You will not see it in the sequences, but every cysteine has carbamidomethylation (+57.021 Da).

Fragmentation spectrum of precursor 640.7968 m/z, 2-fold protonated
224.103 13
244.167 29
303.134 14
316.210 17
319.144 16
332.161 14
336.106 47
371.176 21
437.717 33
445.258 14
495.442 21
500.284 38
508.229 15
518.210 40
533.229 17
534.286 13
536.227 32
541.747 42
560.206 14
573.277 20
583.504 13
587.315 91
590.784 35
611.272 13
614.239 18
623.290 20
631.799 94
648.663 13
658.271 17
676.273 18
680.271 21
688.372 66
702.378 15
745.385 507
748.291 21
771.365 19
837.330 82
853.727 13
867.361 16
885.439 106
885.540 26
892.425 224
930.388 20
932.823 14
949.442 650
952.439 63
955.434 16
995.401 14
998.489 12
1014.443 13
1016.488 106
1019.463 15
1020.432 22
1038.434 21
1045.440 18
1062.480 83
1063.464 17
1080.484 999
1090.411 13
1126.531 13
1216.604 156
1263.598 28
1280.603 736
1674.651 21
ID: TVMGM(ox)GTSGGAAPK
Match confidence: 99%
Lower-ranked matches: none in contention
Mods: oxidation on M5
Error: -8.6 ppm
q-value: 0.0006
Neutral mass: 1279.579 Da
Matched peaks:
244.167: y2
500.284: y6
587.315: y7
688.372: y8
745.385: y9
892.425: y10
949.442: y11
1080.484: y12
332.161: b3
536.227: b5
885.439: y11-CH4SO
1016.488: y12-CH4SO
1062.480: y12-H2O
1063.464: y12-NH3
371.176: b4-H2O
518.210: b5-H2O
676.273: b7-H2O
508.229: a5
631.799: precursor-H2O++
1280.603: precursor
336.106: internal MGM(ox)

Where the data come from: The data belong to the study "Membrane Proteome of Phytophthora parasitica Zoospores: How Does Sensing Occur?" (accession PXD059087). This one is from Phytophthora nicotianae. Protease used: trypsin. Recorded on timsTOF Pro.